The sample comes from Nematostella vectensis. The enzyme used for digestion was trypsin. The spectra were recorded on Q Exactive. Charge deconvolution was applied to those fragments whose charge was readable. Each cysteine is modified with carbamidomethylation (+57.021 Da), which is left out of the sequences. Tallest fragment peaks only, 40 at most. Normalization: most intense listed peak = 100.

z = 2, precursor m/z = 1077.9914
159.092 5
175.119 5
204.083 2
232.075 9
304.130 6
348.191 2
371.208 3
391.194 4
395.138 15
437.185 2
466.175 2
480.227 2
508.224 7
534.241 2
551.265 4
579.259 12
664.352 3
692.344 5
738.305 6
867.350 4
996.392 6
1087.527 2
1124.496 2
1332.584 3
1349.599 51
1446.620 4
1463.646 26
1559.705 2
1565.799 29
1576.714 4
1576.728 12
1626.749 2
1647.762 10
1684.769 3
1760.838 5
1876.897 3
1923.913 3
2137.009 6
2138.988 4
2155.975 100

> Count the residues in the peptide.
18 residues long.

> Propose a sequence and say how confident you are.
  ACYLALNPQKEESMESER (confidence 99%)

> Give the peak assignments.
175.119  y1
391.194  y3
738.305  y6
867.350  y7
996.392  y8
1124.496  y9
1349.599  y11
1463.646  y12
1576.728  y13
1647.762  y14
1760.838  y15
1923.913  y16
232.075  b2
395.138  b3
508.224  b4
579.259  b5
692.344  b6
1332.584  y11-NH3
1446.620  y12-NH3
1559.705  y13-NH3
204.083  a2
480.227  a4
551.265  a5
664.352  a6
348.191  int(YLA)
437.185  int(CYL)

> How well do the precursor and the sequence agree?
Theoretical m/z = 1077.9934, thus error = -1.8 ppm.

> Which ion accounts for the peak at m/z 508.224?
m/z 508.224: b4, the first 4 residues (ACYL), charge 1+.

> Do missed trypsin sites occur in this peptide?
missed=1; after K10.